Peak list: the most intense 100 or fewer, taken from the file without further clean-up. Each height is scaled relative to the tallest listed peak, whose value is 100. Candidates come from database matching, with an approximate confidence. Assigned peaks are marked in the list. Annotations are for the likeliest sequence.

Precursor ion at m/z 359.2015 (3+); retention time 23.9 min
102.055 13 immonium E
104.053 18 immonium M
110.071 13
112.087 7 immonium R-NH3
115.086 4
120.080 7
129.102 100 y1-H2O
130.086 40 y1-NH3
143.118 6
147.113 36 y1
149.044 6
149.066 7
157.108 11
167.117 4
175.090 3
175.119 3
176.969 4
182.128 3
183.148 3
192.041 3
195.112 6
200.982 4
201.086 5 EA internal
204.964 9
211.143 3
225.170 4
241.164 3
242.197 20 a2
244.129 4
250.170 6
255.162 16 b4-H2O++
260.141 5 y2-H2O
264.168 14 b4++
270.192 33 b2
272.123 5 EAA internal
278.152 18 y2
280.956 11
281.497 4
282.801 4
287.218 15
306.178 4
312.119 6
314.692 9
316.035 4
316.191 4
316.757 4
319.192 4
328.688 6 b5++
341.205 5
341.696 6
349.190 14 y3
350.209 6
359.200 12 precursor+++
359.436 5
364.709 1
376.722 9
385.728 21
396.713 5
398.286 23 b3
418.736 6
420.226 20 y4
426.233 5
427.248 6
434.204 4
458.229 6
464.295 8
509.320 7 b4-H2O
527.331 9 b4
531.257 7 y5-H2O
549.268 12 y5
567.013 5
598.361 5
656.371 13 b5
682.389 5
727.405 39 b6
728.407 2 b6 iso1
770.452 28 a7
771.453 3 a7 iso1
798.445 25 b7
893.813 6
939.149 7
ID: RLKEEAAMK (0.99)
PTMs: none | Monoisotopic mass: 1074.5856 Da | Bond coverage: 7 of 8 | Protein: Protein FAM162A (FAM162A, Q96A26) | Residues: 142-150 | Measured neutral mass: 1074.583 Da

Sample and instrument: Species sampled: Homo sapiens. The sample: strain: Jurkat; material: cells; health: T-cell acute lymphoblastic leukemia; treatment: lysis with Triton X-100; dose: 0.113% (w/v); detergent concentration: high relative to critical micelle concentration; extract: HLA class I immunoprecipitation (W6/32); fraction: pooled odd fractions. No protease was used to prepare these peptides. Instrument used: Orbitrap Fusion Lumos.